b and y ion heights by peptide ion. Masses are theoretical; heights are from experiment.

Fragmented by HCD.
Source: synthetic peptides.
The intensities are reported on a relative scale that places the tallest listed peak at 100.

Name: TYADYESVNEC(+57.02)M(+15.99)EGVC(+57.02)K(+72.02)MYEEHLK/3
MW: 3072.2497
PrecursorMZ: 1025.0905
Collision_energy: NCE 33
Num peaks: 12
147.113 12 y1
260.197 20 y2
265.118 100 b2
336.155 12 b3
397.256 29 y3
451.182 19 b4
526.298 28 y4
655.341 26 y5
818.404 54 y6
949.445 37 y7
1149.561 25 y8
1465.681 15 y11

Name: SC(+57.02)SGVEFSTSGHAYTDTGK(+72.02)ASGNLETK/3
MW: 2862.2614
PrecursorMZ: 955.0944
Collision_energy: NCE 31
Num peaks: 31
147.113 23 y1
248.160 46 y2
377.203 19 y3
392.123 7 b4
490.287 8 y4
491.192 1 b5
510.272 1 y9^2
538.783 5 y10^2
604.330 10 y5
661.352 14 y6
748.384 41 y7
767.303 4 b7
814.394 1 y15^2
819.421 42 y8
954.950 100 y18^2
1005.474 13 y19^2
1019.537 3 y9
1048.990 29 y20^2
1076.558 19 y10
1122.524 35 y21^2
1177.606 10 y11
1187.046 27 y22^2
1236.495 1 b12
1236.580 20 y23^2
1265.091 11 y24^2
1292.633 12 y12
1308.607 24 y25^2
1393.681 20 y13
1556.744 17 y14
1627.781 20 y15
1908.893 2 y18

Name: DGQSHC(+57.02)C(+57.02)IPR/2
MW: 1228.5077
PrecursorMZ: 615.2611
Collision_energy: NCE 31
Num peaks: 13
173.056 25 b2
175.119 42 y1
272.172 9 y2
353.162 40 y5^2
388.146 6 b4
421.692 36 y6^2
525.205 26 b5
529.237 61 y8^2
545.286 75 y4
685.236 7 b6
705.317 100 y5
842.376 33 y6
1057.467 9 y8

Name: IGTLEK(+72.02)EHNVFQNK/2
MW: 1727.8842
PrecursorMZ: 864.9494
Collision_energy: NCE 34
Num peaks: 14
147.113 59 y1
171.113 32 b2
261.156 100 y2
272.160 68 b3
536.283 75 y4
547.777 24 b9^2
749.394 48 y6
886.453 62 y7
1015.496 53 y8
1094.548 67 b9
1193.616 75 b10
1215.612 82 y9
1340.684 31 b11
1344.654 98 y10

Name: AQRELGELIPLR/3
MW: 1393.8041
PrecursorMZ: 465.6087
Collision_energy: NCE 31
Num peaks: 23
175.119 29 y1
193.132 12 y3^2
200.103 4 b2
249.674 1 y4^2
288.203 3 y2
299.669 1 b5^2
328.180 1 b6^2
356.204 1 b3
385.256 100 y3
392.701 4 b7^2
399.248 1 y7^2
449.243 3 b8^2
485.247 4 b4
498.340 20 y4
598.362 7 y10^2
611.424 12 y5
655.352 9 b6
662.391 4 y11^2
740.466 3 y6
784.395 45 b7
797.488 4 y7
897.479 34 b8
1010.563 1 b9

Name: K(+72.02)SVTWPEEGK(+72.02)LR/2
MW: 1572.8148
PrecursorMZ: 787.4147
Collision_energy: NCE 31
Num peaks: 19
175.119 63 y1
288.155 45 b2
288.203 11 y2
386.205 5 b6^2
387.224 45 b3
450.743 2 y7^2
488.271 45 b4
543.783 4 y8^2
545.341 12 y4
674.383 53 y5
687.357 6 y11^2
771.404 4 b6
803.426 8 y6
900.479 100 y7
1086.558 30 y8
1187.605 17 y9
1286.674 9 y10
1373.706 10 y11
1399.710 1 b11